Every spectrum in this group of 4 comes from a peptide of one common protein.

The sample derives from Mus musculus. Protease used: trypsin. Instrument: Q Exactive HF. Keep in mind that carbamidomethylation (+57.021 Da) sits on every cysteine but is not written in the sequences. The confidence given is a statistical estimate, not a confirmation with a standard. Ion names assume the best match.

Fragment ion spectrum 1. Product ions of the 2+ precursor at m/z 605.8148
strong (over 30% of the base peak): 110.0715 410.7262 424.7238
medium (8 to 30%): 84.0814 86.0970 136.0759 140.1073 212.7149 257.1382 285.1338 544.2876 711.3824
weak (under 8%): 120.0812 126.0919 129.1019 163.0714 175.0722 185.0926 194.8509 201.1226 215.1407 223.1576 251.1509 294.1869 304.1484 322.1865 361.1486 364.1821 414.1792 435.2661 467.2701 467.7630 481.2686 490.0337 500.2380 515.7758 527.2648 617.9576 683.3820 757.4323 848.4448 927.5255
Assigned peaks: 110.0715 [Imm-H]; 424.7238 [b6++]; 711.3824 [b5]; 285.1338 [b2]; 86.0970 [Imm-L/I]; 257.1382 [a2]; 848.4448 [b6]; 500.2380 [y5]; 120.0812 [Imm-F]; 251.1509 [internal-HL]; 163.0714 [y2]; 481.2686 [b7++]; 201.1226 [internal-LS]; 322.1865 [internal-K[Propionyl]H]; 223.1576 [internal-HL-CO]; 527.2648 [b4]; 515.7758 [b8-H2O++]; 175.0722 [internal-SS]; 414.1792 [b3]
What it could be:
- HFELK[Propionyl]HLSSG, probability 0.90

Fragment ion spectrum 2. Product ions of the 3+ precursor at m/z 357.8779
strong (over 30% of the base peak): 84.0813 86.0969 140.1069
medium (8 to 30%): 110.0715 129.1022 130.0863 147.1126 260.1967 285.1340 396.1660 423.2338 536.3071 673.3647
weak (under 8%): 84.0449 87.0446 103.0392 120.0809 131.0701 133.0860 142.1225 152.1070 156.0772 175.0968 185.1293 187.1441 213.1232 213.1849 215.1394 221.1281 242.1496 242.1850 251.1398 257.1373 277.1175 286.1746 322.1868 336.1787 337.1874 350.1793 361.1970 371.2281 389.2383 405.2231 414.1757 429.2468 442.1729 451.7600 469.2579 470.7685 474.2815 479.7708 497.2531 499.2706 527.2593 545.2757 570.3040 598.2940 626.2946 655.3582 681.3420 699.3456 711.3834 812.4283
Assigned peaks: 86.0969 [Imm-L/I]; 84.0813 [Imm-K-NH3]; 129.1022 [y1-H2O]; 147.1126 [y1]; 260.1967 [y2]; 673.3647 [y5]; 130.0863 [y1-NH3]; 110.0715 [Imm-H]; 536.3071 [y4]; 285.1340 [internal-HF]; 396.1660 [internal-HFE-H2O]; 423.2338 [internal-TK[Propionyl]H]; 414.1757 [internal-HFE]; 479.7708 [y7++]; 120.0809 [Imm-F]; 322.1868 [internal-K[Propionyl]H]; 371.2281 [y3-H2O]; 286.1746 [internal-TK[Propionyl]]; 429.2468 [y6++]; 527.2593 [internal-HFEL]; 389.2383 [y3]; 277.1175 [internal-FE]; 187.1441 [a2]; 598.2940 [internal-K[Propionyl]HFE]; 570.3040 [internal-TK[Propionyl]HF]; 257.1373 [internal-HF-CO]; 405.2231 [internal-TK[Propionyl]H-H2O]; 242.1850 [y2-H2O]; 337.1874 [y5++]; 655.3582 [y5-H2O]; 469.2579 [internal-K[Propionyl]HF]; 470.7685 [y7-H2O++]; 215.1394 [b2]; 84.0449 [Imm-E-H2O]; 812.4283 [b6]
What it could be:
- ITK[Propionyl]HFELK, probability 0.90

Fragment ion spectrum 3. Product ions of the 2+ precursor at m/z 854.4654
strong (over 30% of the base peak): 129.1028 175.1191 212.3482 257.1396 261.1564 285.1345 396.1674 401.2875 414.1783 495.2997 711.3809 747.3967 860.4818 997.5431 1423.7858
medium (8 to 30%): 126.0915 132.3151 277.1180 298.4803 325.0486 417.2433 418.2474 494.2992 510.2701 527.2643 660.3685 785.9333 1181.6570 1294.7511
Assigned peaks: 285.1345 [b2]; 860.4818 [y8]; 997.5431 [y9]; 747.3967 [y7]; 1423.7858 [y12]; 401.2875 [y3]; 257.1396 [a2]; 396.1674 [b3-H2O]; 175.1191 [y1]; 414.1783 [b3]; 711.3809 [b5]; 527.2643 [b4]; 785.9333 [y13++]; 1181.6570 [y10]; 660.3685 [y6]; 1294.7511 [y11]; 277.1180 [internal-FE]
What it could be:
- HFELK[Propionyl]HLSSGDLLR, probability 0.90

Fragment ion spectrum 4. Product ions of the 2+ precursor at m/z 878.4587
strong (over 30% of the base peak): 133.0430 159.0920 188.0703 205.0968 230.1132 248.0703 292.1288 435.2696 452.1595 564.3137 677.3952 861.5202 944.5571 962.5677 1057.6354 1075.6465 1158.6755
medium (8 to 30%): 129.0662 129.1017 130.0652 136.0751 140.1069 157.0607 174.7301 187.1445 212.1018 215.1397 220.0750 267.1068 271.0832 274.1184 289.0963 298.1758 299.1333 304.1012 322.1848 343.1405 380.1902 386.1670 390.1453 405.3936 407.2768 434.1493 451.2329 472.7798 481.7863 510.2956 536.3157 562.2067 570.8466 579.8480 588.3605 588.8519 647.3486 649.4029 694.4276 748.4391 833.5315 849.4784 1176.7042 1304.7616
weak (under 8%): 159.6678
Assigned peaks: 292.1288 [y2]; 861.5202 [b7]; 564.3137 [b5]; 944.5571 [b8-H2O]; 677.3952 [b6]; 248.0703 [internal-CS]; 205.0968 [y1]; 452.1595 [y3]; 962.5677 [b8]; 230.1132 [internal-TQ]; 1158.6755 [b10-H2O]; 159.0920 [Imm-W]; 1075.6465 [b9]; 435.2696 [b4]; 1057.6354 [b9-H2O]; 133.0430 [Imm-C(cam)]; 220.0750 [internal-CS-CO]; 588.8519 [b10++]; 390.1453 [internal-TQC]; 562.2067 [y4-H2O]; 481.7863 [b8++]; 472.7798 [b8-H2O++]; 434.1493 [y3-H2O]; 289.0963 [internal-QC]; 451.2329 [internal-ALHE]; 649.4029 [a6]; 1176.7042 [b10]; 1304.7616 [b11]; 579.8480 [b10-H2O++]; 187.1445 [internal-TL-CO]; 407.2768 [a4]; 212.1018 [internal-TQ-H2O]; 267.1068 [internal-HE]; 536.3157 [a5]; 380.1902 [internal-LHE]; 274.1184 [y2-H2O]; 215.1397 [internal-TL]; 322.1848 [internal-ALH]
What it could be:
- LALHELK[Propionyl]TLTQCSW, probability 0.90

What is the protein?
GTP:AMP phosphotransferase AK3, mitochondrial (Ak3, Q9WTP7).

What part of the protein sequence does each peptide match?
ITKHFELK (27-34), HFELKHLSSG (30-39), HFELKHLSSGDLLR (30-43), LALHELKTLTQCSW (74-87).

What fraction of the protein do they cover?
Residue count: 31 covered of 227 total (14%).